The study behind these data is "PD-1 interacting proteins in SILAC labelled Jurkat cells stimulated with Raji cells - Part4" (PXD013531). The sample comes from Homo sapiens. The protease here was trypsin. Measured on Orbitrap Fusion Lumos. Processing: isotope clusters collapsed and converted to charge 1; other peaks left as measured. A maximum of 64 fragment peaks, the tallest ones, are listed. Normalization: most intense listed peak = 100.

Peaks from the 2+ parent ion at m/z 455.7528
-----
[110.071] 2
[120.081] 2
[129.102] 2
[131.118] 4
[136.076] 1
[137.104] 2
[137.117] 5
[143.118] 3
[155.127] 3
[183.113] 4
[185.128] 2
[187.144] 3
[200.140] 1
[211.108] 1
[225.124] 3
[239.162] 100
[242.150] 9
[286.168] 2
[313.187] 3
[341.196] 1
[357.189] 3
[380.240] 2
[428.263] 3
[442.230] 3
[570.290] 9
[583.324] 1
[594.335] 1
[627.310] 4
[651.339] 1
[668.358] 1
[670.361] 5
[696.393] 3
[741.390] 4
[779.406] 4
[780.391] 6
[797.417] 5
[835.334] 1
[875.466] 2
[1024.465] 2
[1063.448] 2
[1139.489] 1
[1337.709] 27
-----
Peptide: LQVQEQR[Label:13C(6)15N(4)] - confident
Matched intensity: 18%; Backbone bonds with an ion: 6 of 6; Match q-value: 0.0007
Interpreted peaks: 185.128 y1, 225.124 b2-NH3, 242.150 b2, 313.187 y2, 442.230 y3, 570.290 y4, 779.406 y6-H2O, 780.391 y6-NH3, 797.417 y6